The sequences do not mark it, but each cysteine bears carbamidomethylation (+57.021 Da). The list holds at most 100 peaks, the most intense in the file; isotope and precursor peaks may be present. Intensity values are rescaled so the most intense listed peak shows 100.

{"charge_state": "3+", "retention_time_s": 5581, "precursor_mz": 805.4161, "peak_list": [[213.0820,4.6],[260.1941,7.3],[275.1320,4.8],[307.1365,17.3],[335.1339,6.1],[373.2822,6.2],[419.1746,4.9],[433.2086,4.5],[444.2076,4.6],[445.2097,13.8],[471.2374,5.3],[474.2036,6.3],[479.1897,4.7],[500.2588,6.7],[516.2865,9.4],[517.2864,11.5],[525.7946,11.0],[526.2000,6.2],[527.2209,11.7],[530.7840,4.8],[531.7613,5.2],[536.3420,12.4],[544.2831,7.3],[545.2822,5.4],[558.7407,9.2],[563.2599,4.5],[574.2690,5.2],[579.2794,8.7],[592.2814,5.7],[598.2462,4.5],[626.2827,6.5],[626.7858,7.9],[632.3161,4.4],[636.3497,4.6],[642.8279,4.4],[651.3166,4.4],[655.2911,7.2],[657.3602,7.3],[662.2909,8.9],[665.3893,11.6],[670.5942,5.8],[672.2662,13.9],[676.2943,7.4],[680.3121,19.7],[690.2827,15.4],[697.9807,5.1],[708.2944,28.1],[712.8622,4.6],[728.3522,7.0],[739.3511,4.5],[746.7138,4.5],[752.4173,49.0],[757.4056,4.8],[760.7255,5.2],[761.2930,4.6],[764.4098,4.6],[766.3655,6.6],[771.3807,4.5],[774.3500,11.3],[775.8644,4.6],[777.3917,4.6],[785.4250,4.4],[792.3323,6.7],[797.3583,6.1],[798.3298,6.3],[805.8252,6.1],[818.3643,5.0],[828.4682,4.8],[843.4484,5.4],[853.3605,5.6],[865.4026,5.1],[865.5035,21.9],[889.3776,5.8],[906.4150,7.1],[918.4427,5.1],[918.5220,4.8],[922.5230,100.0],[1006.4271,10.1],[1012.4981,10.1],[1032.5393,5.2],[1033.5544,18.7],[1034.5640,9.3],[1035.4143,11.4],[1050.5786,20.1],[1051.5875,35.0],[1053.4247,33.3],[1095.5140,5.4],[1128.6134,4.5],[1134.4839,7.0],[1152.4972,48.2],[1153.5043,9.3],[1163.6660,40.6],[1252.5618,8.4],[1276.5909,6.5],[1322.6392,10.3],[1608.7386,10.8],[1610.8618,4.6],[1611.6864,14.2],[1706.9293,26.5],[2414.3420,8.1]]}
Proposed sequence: GGGYGSTQPTM(+15.99)VVLQGLSEYLIK (firm)
Mods: oxidation on M11
Intensity explained: 52%
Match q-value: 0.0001
Fragment annotation:
260.1941,y2
373.2822,y3
536.3420,y4
665.3893,y5
752.4173,y6
865.5035,y7
922.5230,y8
1050.5786,y9
525.7946,y9++
1163.6660,y10
1706.9293,y15
335.1339,b4
479.1897,b6
708.2944,b8
1053.4247,b11
1152.4972,b12
1033.5544,y9-NH3
517.2864,y9-NH3++
690.2827,b8-H2O
889.3776,b10-NH3
1035.4143,b11-H2O
1134.4839,b12-H2O
445.2097,internal-PTM(+15.99)V
474.2036,internal-QPTM(+15.99)
544.2831,internal-PTM(+15.99)VV
657.3602,internal-PTM(+15.99)VVL
545.2822,internal-PTM(+15.99)VV iso1
1034.5640,y9-NH3 iso1
1153.5043,b12 iso1

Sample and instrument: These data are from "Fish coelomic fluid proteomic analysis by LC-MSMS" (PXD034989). Proteolytic enzyme: trypsin. Data were collected on timsTOF Pro.